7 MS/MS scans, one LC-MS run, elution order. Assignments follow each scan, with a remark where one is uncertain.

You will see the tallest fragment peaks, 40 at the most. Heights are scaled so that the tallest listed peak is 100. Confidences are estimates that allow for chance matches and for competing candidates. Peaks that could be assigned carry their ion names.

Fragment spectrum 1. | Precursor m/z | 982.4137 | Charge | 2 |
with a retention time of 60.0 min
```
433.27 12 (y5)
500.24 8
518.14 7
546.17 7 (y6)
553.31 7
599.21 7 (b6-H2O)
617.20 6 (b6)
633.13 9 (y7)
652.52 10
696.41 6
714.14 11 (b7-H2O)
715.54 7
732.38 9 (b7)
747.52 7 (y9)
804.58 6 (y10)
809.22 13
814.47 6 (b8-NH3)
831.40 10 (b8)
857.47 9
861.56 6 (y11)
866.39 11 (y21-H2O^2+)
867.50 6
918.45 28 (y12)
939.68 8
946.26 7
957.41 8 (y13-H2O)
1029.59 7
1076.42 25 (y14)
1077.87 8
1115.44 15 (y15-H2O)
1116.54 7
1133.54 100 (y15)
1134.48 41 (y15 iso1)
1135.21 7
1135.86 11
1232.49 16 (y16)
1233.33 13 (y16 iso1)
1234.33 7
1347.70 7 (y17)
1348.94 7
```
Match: VDN(+0.98)GDDDVGTGGGGGGSLGSGGR
ID confidence: fairly high, 90%
Alternatives: none in contention
PTMs: deamidation on N3; Formula: C74H118N26O37; Monoisotopic mass: 1962.8151 Da; Error: -1.2 ppm; Observed mass: 1962.813 Da; Residues whose order the peaks leave open: V1-D6, T10-G11, G19-R23

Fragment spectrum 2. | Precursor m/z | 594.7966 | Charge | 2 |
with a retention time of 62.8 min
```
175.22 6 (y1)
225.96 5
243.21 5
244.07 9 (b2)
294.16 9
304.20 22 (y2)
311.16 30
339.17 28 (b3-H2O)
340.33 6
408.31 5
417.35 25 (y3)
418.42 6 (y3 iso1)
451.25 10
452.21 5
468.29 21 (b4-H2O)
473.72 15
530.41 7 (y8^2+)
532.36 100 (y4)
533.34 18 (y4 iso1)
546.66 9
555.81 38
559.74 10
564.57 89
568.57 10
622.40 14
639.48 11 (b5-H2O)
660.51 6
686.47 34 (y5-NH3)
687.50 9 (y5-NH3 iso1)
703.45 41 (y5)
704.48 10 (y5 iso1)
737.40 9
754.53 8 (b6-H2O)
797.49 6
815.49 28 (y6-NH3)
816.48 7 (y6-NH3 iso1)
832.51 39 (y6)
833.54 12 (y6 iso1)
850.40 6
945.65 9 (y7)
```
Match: ENIEK(+43.01)DIER
ID confidence: fairly high, 90%
Alternatives: none in contention
PTMs: carbamylation on K5; Formula: C48H81N15O20; Monoisotopic mass: 1187.5782 Da; Error: +0.4 ppm; Observed mass: 1187.579 Da; Residues whose order the peaks leave open: none

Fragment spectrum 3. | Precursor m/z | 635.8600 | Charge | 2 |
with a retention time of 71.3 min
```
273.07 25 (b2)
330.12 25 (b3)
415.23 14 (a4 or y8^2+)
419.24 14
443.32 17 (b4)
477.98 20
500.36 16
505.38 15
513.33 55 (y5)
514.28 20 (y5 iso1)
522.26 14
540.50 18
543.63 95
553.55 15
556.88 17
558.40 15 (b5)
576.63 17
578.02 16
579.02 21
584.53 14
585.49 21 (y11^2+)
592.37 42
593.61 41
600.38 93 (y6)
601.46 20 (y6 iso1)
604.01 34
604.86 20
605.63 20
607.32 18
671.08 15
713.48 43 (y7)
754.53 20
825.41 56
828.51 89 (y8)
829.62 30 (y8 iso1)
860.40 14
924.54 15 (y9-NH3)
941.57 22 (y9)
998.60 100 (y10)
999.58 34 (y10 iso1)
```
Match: TK(+43.01)GIDLSPAAVR
ID confidence: fairly high, 85%
Alternatives: other, very low, 15%
PTMs: carbamylation on K2; Formula: C54H95N17O18; Monoisotopic mass: 1269.7041 Da; Error: +1.1 ppm; Observed mass: 1269.705 Da; Residues whose order the peaks leave open: P8-R12

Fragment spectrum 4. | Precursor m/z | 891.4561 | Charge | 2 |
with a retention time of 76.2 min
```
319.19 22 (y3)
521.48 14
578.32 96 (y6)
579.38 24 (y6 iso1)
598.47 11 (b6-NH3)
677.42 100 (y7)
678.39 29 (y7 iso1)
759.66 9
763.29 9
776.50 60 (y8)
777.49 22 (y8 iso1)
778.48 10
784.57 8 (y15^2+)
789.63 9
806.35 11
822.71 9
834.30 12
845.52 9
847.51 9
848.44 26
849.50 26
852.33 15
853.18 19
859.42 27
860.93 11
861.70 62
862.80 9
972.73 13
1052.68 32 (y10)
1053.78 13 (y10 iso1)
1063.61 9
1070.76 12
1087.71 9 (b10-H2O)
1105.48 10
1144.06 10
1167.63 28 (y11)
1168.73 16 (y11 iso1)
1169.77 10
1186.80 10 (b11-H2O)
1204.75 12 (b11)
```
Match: LTGATK(+43.01)DYLVVGSDSGR
ID confidence: fairly high, 85%
Alternatives: other, very low, 15%
PTMs: carbamylation on K6; Formula: C75H124N22O28; Monoisotopic mass: 1780.8955 Da; Error: +1.2 ppm; Observed mass: 1780.898 Da; Residues whose order the peaks leave open: L1-T2, G3-K6, Y8-L9, G12-D14, S15-R17

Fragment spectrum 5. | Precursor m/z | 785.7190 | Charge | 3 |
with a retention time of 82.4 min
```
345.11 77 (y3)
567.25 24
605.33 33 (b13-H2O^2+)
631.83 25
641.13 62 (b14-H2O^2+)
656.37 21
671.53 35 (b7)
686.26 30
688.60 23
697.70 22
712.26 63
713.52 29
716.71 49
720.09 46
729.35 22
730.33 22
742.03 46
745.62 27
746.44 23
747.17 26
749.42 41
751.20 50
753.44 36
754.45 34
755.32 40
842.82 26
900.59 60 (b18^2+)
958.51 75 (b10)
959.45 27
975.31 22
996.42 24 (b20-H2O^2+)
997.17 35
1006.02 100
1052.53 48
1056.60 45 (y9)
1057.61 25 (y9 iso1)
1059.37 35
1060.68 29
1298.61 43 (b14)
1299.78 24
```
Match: VFANPAADTAPATAPEM(+15.99)QPIPTQ with an M+1 precursor
ID confidence: fairly high, 90%
Alternatives: none in contention
PTMs: oxidation on M17; Formula: C103H160N26O35S; Monoisotopic mass: 2353.1260 Da; Observed mass: 2354.135 Da (M+1 peak); Residues whose order the peaks leave open: V1-A7, D8-A10, P11-A14, P15-Q18, P19-I20, P21-Q23

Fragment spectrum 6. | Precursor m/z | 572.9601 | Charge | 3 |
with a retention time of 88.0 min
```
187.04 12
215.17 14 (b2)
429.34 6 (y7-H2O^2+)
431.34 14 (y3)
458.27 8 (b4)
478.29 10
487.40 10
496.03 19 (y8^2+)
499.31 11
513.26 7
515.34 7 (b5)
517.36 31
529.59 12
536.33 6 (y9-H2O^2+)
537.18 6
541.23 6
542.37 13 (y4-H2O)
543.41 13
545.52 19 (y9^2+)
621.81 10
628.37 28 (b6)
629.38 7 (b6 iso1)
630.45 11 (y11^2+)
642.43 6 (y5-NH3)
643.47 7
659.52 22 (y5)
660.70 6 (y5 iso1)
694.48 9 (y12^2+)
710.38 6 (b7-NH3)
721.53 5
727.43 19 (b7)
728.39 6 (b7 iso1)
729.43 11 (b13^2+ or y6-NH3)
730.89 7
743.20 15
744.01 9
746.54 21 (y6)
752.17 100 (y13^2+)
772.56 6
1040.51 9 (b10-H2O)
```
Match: DVDQGLVDESVEK(+43.01)LK
ID confidence: fairly high, 90%
Alternatives: none in contention
PTMs: carbamylation on K13; Formula: C72H121N19O29; Monoisotopic mass: 1715.8578 Da; Error: +0.4 ppm; Observed mass: 1715.858 Da; Residues whose order the peaks leave open: D1-V2, D8-E9, V11-E12, K13-K15

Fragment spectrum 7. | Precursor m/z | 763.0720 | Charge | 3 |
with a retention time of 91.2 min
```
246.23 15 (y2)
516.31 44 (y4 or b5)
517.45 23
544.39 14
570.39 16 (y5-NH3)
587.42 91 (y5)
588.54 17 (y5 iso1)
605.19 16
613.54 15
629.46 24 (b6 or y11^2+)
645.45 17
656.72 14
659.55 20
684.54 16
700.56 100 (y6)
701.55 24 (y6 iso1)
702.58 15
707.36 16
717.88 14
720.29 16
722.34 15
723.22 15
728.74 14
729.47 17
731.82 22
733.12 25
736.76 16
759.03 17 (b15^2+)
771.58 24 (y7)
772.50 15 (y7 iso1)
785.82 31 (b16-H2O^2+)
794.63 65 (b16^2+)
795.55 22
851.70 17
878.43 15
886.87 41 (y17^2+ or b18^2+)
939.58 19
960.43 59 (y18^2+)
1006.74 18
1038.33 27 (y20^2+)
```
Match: VIGVFLEGGSADENQAIAK(+43.01)VAR
ID confidence: low, 40%
Alternatives: other, low, 60%
Observed mass: 2286.194 Da

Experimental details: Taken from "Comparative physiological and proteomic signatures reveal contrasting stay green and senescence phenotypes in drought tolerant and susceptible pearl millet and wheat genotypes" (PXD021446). Organisms in this study: Triticum aestivum and [Pennisetum] glaucum subsp. monodii. Sample conditions: extract: total protein, SDS-PAGE pre-fractionated, in-gel tryptic digest. The sample was digested using trypsin. The peptide ions were fragmented by CID; the mass spectrometer was LTQ Orbitrap Elite. Fragment m/z values are accurate only to about 0.5.